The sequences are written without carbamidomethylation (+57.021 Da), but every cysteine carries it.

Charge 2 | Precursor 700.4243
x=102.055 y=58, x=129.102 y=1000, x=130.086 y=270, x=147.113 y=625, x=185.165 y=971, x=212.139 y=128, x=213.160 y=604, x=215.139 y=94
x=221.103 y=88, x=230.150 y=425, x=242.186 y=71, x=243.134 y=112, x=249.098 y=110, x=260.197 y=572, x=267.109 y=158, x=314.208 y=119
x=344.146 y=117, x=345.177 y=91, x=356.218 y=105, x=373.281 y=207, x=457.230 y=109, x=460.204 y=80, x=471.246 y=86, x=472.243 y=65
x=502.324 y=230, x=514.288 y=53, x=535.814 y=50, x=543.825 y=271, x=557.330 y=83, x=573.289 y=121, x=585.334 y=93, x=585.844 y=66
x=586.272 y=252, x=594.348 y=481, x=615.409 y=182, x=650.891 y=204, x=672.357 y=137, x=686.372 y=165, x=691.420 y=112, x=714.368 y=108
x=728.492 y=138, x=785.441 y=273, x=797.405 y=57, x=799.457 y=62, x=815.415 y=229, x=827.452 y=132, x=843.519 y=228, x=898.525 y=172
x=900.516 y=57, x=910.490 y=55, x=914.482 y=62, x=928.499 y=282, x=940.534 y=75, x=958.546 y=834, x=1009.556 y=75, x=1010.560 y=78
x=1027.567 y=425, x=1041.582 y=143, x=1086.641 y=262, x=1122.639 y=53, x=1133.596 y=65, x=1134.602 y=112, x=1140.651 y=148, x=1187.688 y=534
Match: VLTKDDIIEIIK
Reliability: 99%
Also possible: nothing close
Mods: none | Calculated monoisotopic mass: 1398.8334 Da | Precursor mass error: +0.5 ppm | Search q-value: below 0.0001 | Source protein: DNA-directed RNA polymerase subunit beta (rpoB, A0A2D3LHQ5) | Location: 379-390 | Taxon: Prevotella intermedia | Neutral mass: 1398.834 Da
Annotated peaks:
mz,ion
147.113,y1
260.197,y2
373.281,y3
502.324,y4
615.409,y5
728.492,y6
843.519,y7
958.546,y8
1086.641,y9
543.825,y9++
1187.688,y10
594.348,y10++
650.891,y11++
213.160,b2
314.208,b3
557.330,b5
672.357,b6
785.441,b7
898.525,b8
1027.567,b9
514.288,b9++
1140.651,b10
129.102,y1-H2O
130.086,y1-NH3
242.186,y2-H2O
940.534,y8-H2O
1009.556,b9-H2O
1122.639,b10-H2O
185.165,a2
691.420,precursor-H2O++
212.139,internal-TK-H2O
215.139,internal-LT
230.150,internal-TK
243.134,internal-IE
344.146,internal-DDI
345.177,internal-TKD
356.218,internal-IIE
457.230,internal-DDII
460.204,internal-TKDD
471.246,internal-DIIE
472.243,internal-KDDI
102.055,immonium E
1010.560,b9-H2O iso1

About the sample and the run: Organism of origin: Prevotella intermedia ATCC 25611 = DSM 20706. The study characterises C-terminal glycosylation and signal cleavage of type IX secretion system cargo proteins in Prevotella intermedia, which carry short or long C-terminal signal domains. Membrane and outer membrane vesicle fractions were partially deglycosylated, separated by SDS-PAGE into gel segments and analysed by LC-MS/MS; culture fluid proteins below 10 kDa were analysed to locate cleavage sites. Experimental condition: strain: ATCC 25611; medium: brain-heart infusion and tryptic soy broth with hemin, vitamin K and cysteine; time: 24 h growth. Cleaved with trypsin. Instrument = Orbitrap Fusion Lumos.